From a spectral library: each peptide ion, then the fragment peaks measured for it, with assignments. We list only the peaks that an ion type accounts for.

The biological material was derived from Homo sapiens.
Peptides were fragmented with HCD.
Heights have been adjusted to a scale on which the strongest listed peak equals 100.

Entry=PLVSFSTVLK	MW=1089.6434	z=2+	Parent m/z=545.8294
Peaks
183.149=100 = a2
211.144=62 = b2
880.514=38 = y8
781.445=35 = y7
147.113=25 = y1
129.102=21 = y1-H2O
993.598=20 = y9
260.197=16 = y2
120.081=14 = immonium F
359.265=14 = y3
694.412=11 = y6
130.086=10 = y1-NH3
310.212=10 = b3
213.159=8 = LV internal
460.310=7 = y4
714.375=6 = b7-H2O
185.164=6 = LV-CO internal
235.108=6 = SF internal
322.140=5 = SFS internal
397.243=4 = b4
201.123=4 = TV internal
304.128=4 = SFS-H2O internal
763.429=3 = y7-H2O
183.112=3 = TV-H2O internal
END
Confidence: almost certain, 99%

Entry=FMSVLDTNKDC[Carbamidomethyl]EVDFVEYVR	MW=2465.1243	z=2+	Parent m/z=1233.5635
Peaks
812.428=100 = y6
1430.623=80 = y11
348.137=76 = b3-H2O
366.147=75 = b3
279.115=64 = b2
175.118=62 = y1
251.121=60 = a2
1315.592=57 = y10
927.453=54 = y7
447.204=53 = b4-H2O
437.254=44 = y3
120.080=43 = immonium F
566.293=41 = y4
1672.773=35 = y13
1773.799=33 = y14
1888.835=32 = y15
1026.531=28 = y8
1155.569=28 = y9
665.359=26 = y5
1094.510=26 = y18++
1558.700=25 = y12
1224.557=24 = p-H2O++
187.107=22 = SV internal
2001.938=20 = y16
1001.458=19 = y16++
159.112=19 = SV-CO internal
887.413=19 = y14++
274.188=17 = y2
945.423=15 = y15++ 13C
465.218=15 = b4
300.193=14 = SVL internal
1655.710=14 = y13-NH3
1871.802=12 = y15-NH3
1151.538=11 = b10
560.286=11 = b5-H2O
318.147=11 = MSV internal
219.080=11 = MS internal
992.953=11 = y16-NH3++
779.865=10 = y12++
944.918=7 = y15++
415.220=7 = SVLD internal
1050.990=7 = y17++
229.118=6 = LD internal
1654.717=6 = b14
693.324=6 = b6
300.137=6 = MSV-H2O internal
257.160=6 = y2-NH3
END
Confidence: almost certain, 99%